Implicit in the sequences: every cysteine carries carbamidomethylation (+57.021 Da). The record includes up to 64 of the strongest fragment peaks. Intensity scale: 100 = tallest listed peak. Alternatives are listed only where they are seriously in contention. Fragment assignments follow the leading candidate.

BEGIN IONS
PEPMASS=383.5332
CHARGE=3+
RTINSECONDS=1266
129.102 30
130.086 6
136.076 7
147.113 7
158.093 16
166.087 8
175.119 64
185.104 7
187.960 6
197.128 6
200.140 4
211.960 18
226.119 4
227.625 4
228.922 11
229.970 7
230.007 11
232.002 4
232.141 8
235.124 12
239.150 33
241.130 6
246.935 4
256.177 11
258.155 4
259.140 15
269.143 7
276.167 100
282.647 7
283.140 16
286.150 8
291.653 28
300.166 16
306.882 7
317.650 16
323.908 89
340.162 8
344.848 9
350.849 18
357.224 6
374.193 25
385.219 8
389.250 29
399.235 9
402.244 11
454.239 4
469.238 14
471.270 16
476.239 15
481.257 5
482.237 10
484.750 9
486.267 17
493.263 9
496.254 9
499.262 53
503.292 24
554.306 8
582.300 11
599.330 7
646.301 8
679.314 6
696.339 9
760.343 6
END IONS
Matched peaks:
  158.093 y1-NH3
  175.119 y1
  239.150 b2-NH3
  241.130 b4-H2O++
  256.177 b2
  258.155 y2-H2O
  259.140 y2-NH3
  276.167 y2
  286.150 internal RE
  357.224 a3
  385.219 b3
  389.250 y3
  471.270 a4
  482.237 b4-NH3
  486.267 y4-NH3
  499.262 b4
  503.292 y4
  582.300 b5-CH4SO
  646.301 b5
  696.339 b6-CH4SO
  760.343 b6
Likeliest peptide: VRENM(+15.99)NLTR
Certainty: very strong
Molecular formula: C45H81N17O16S
Share of listed intensity explained: 47%
Source protein: Elongation factor Ts (tsf, P61339)
Organism: Treponema denticola
Measured neutral mass: 1147.578 Da

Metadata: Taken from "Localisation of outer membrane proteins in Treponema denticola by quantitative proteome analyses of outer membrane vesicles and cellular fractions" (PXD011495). The sample was sourced from Treponema denticola ATCC 35405. Recorded for this sample: strain: ATCC 35405. Cleaved with trypsin. Note that the data were acquired on Q Exactive with HCD fragmentation.